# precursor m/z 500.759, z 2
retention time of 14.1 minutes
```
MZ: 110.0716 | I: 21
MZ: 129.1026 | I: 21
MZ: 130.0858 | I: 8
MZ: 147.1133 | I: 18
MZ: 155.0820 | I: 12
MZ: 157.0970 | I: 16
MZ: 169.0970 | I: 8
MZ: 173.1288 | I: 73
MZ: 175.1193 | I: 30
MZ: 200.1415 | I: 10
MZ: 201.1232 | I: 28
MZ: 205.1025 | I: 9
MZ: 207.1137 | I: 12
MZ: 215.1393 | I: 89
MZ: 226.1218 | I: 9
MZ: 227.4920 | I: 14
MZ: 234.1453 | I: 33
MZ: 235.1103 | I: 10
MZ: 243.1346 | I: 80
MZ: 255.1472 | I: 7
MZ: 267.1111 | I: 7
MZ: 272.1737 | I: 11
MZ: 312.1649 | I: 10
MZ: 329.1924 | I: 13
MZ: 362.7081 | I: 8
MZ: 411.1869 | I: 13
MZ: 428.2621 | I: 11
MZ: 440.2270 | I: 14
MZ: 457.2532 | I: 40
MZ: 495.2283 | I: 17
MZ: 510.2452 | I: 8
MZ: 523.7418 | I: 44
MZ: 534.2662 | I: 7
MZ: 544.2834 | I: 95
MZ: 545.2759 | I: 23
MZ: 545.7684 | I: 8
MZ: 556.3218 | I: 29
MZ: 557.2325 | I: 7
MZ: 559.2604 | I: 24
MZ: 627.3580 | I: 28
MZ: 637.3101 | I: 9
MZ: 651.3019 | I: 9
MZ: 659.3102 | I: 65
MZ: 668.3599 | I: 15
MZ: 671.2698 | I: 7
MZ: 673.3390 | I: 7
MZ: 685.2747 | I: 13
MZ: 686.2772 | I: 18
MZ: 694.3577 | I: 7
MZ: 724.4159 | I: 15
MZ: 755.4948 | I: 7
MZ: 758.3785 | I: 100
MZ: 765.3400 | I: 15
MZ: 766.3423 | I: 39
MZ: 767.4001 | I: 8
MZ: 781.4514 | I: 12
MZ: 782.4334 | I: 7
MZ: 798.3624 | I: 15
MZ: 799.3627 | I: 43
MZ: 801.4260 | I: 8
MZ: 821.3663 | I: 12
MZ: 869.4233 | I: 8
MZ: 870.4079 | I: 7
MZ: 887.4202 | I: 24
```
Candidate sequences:
#1 LEVDSPANR (99%)
Modifications: none
Backbone bonds with an ion: 6 of 8
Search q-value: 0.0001
Protein's organism: Bos taurus
Observed mass: 999.503 Da
Marked peaks:
```
MZ: 110.0716 | I: 21 | label: unassigned
MZ: 129.1026 | I: 21 | label: unassigned
MZ: 130.0858 | I: 8 | label: unassigned
MZ: 147.1133 | I: 18 | label: unassigned
MZ: 155.0820 | I: 12 | label: unassigned
MZ: 157.0970 | I: 16 | label: unassigned
MZ: 169.0970 | I: 8 | label: unassigned
MZ: 173.1288 | I: 73 | label: unassigned
MZ: 175.1193 | I: 30 | label: y1
MZ: 200.1415 | I: 10 | label: unassigned
MZ: 201.1232 | I: 28 | label: unassigned
MZ: 205.1025 | I: 9 | label: unassigned
MZ: 207.1137 | I: 12 | label: unassigned
MZ: 215.1393 | I: 89 | label: a2
MZ: 226.1218 | I: 9 | label: unassigned
MZ: 227.4920 | I: 14 | label: unassigned
MZ: 234.1453 | I: 33 | label: unassigned
MZ: 235.1103 | I: 10 | label: unassigned
MZ: 243.1346 | I: 80 | label: b2
MZ: 255.1472 | I: 7 | label: unassigned
MZ: 267.1111 | I: 7 | label: unassigned
MZ: 272.1737 | I: 11 | label: unassigned
MZ: 312.1649 | I: 10 | label: unassigned
MZ: 329.1924 | I: 13 | label: unassigned
MZ: 362.7081 | I: 8 | label: unassigned
MZ: 411.1869 | I: 13 | label: unassigned
MZ: 428.2621 | I: 11 | label: unassigned
MZ: 440.2270 | I: 14 | label: y4-NH3
MZ: 457.2532 | I: 40 | label: y4
MZ: 495.2283 | I: 17 | label: unassigned
MZ: 510.2452 | I: 8 | label: unassigned
MZ: 523.7418 | I: 44 | label: unassigned
MZ: 534.2662 | I: 7 | label: unassigned
MZ: 544.2834 | I: 95 | label: y5
MZ: 545.2759 | I: 23 | label: unassigned
MZ: 545.7684 | I: 8 | label: unassigned
MZ: 556.3218 | I: 29 | label: unassigned
MZ: 557.2325 | I: 7 | label: unassigned
MZ: 559.2604 | I: 24 | label: unassigned
MZ: 627.3580 | I: 28 | label: unassigned
MZ: 637.3101 | I: 9 | label: unassigned
MZ: 651.3019 | I: 9 | label: unassigned
MZ: 659.3102 | I: 65 | label: y6
MZ: 668.3599 | I: 15 | label: unassigned
MZ: 671.2698 | I: 7 | label: unassigned
MZ: 673.3390 | I: 7 | label: unassigned
MZ: 685.2747 | I: 13 | label: unassigned
MZ: 686.2772 | I: 18 | label: unassigned
MZ: 694.3577 | I: 7 | label: unassigned
MZ: 724.4159 | I: 15 | label: unassigned
MZ: 755.4948 | I: 7 | label: unassigned
MZ: 758.3785 | I: 100 | label: y7
MZ: 765.3400 | I: 15 | label: unassigned
MZ: 766.3423 | I: 39 | label: unassigned
MZ: 767.4001 | I: 8 | label: unassigned
MZ: 781.4514 | I: 12 | label: unassigned
MZ: 782.4334 | I: 7 | label: unassigned
MZ: 798.3624 | I: 15 | label: unassigned
MZ: 799.3627 | I: 43 | label: unassigned
MZ: 801.4260 | I: 8 | label: unassigned
MZ: 821.3663 | I: 12 | label: unassigned
MZ: 869.4233 | I: 8 | label: unassigned
MZ: 870.4079 | I: 7 | label: unassigned
MZ: 887.4202 | I: 24 | label: y8
```

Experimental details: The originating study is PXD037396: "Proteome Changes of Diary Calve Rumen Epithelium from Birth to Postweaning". The sample derives from Bos taurus. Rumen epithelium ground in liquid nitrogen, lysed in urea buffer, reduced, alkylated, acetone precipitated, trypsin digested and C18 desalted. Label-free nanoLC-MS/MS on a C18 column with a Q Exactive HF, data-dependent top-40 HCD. Sample conditions: strain: Holstein; material: rumen epithelium. Digestion protease: trypsin. The instrument in this experiment was Q Exactive HF; ions were fragmented by HCD.